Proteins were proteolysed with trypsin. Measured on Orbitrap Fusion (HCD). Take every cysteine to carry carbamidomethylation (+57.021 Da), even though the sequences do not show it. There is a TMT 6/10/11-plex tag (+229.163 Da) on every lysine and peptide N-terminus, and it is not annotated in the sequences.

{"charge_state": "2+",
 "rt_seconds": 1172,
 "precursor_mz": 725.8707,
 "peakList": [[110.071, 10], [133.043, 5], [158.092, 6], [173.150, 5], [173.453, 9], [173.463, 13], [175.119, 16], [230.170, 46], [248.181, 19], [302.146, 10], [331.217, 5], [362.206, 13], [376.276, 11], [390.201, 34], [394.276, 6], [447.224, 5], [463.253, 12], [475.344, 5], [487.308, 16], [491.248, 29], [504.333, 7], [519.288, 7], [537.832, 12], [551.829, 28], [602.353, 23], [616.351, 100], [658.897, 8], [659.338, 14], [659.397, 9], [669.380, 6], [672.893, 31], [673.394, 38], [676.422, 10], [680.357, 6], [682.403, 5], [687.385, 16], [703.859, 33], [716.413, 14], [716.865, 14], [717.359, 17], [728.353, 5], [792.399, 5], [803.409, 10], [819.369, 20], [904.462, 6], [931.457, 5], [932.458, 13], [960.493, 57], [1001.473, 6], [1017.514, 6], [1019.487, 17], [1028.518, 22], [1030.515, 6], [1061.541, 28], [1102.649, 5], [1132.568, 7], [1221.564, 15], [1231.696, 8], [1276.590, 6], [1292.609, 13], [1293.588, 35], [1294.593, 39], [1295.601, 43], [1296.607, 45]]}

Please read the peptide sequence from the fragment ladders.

A precursor at m/z 725.8707 with charge 2+ means a neutral mass of 1449.727 Da.

y ladder (C-terminus first), start = water + proton (19.018):
y1 175.119: +156.101 = R
y? 519.288: +344.169 = a gap of unknown composition
y? 792.399: +273.111 = possibly C(+57.02) + L/I, or S + W (order not shown)
y? 960.493: +168.094 = possibly A + P (order not shown)
y? 1061.541: +101.048 = T
The last y ion falls 389.19 short of MH+, which corresponds to C(+57.02) with the terminal +229.16

With a proton (1.007) as the starting point, the b ladder from the N-terminus reads:
b1 390.201: +389.194 = C(+57.02) with the terminal +229.16
b2 491.248: +101.047 = T
b4 659.338: +168.090 = possibly A + P (order not shown)
b5 819.369: +160.031 = C(+57.02)
b6 932.458: +113.089 = L/I
b7 1019.487: +87.029 = S
b8 1132.568: +113.081 = L/I
MH+ - H2O - last b ion: 300.16 = a gap of unknown composition

b 1132.568 plus y 175.119 differs from the neutral mass plus two protons by 144.05 = possibly G + S (order not shown)

So far the sequence reads CT<168.090>CLSL<144.05>R, with masses in place of the unread parts. L stands for leucine or isoleucine, which have the same mass.

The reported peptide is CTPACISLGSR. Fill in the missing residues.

Gap 168.090 -> PA (168.090)
Gap 144.05 -> GS (144.053)
Its calculated mass is 1449.727 Da, and the precursor gives 1449.727.

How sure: 99%
Labelled peaks: 133.043 C(cam) immonium, 158.092 y1-NH3, 175.119 y1, 230.170 intact tag, 302.146 y3-NH3, 362.206 a1, 390.201 b1, 463.253 a2, 491.248 b2, 519.288 y5, 659.338 b4, 716.865 prec-H2O 2+, 717.359 prec-NH3 2+, 792.399 y7, 819.369 b5, 904.462 a6, 932.458 b6, 960.493 y9, 1001.473 b7-H2O, 1019.487 b7, 1061.541 y10, 1132.568 b8